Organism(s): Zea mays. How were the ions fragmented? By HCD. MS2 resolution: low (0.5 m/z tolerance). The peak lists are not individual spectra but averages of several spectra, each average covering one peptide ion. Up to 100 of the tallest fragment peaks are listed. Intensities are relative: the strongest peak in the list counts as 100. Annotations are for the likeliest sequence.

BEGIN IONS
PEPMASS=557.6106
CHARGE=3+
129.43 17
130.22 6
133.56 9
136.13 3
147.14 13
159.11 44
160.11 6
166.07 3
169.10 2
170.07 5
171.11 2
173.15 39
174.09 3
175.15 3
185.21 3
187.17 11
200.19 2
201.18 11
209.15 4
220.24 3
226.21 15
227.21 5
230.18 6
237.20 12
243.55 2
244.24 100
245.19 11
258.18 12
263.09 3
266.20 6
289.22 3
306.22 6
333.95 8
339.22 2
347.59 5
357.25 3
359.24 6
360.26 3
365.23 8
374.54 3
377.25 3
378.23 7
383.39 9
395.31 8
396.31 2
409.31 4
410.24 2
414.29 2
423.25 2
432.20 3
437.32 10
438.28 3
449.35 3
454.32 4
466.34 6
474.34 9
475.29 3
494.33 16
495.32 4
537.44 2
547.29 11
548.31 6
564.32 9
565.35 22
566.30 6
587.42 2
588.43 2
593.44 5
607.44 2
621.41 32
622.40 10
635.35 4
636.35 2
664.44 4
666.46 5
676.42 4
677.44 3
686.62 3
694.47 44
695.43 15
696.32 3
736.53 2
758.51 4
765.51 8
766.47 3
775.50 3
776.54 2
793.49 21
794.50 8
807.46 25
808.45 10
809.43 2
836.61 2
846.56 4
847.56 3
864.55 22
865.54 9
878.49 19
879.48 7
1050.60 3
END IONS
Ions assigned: y1 at 147.14 | imm W at 159.11 | a2 at 173.15 | b2 at 201.18 | y2-H2O at 226.21 | y2 at 244.24 | y3 at 359.24 | b4 at 437.32 | b4 M+1 at 438.28 | y4 at 474.34 | y4 M+1 at 475.29 | b5-H2O at 547.29 | b5 at 565.35 | b5 M+1 at 566.30 | y5 at 621.41 | y5 M+1 at 622.40 | b6-H2O at 676.42 | b6 at 694.47 | b6 M+1 at 695.43 | b7-H2O at 775.50 | b7 at 793.49 | b7 M+1 at 794.50 | y6 at 807.46 | y6 M+1 at 808.45 | b8-H2O at 846.56 | b8 at 864.55 | b8 M+1 at 865.54 | y7 at 878.49 | y7 M+1 at 879.48 | b9 at 1050.60
Hits:
  SIVHQEVAWFDDPK [0.99]
Mods: none